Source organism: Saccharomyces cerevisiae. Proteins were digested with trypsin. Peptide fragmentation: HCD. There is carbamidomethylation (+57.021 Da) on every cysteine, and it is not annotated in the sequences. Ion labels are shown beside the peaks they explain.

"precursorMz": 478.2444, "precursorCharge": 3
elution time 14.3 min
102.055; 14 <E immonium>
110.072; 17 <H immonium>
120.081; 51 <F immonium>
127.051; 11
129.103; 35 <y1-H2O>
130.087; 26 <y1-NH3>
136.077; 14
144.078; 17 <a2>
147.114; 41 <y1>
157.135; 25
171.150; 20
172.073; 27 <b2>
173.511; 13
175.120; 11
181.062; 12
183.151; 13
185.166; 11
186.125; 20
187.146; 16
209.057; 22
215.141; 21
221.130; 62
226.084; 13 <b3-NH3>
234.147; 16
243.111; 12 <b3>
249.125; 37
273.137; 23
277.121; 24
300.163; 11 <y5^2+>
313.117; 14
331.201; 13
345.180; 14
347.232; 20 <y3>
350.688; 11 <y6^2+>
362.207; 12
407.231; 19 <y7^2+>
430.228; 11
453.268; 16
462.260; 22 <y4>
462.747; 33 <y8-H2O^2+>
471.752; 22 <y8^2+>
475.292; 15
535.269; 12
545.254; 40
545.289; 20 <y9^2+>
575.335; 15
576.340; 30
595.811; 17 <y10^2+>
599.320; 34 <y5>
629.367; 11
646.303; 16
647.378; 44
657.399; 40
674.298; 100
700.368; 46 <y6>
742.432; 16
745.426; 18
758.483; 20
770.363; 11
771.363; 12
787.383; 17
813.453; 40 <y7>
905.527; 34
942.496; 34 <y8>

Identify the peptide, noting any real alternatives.
* NGATFELTHDSLK - near certain

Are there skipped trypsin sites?
Missed cleavages: none.

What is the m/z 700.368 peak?
You are looking at y6 at m/z 700.368, which corresponds to the last 6 residues (THDSLK), charge 1+.

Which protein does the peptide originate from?
Ornithine carbamoyltransferase (ARG3, P05150), residues 226 to 238.

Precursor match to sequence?
m/z calculated: 478.2404. Resulting error: +8.3 ppm.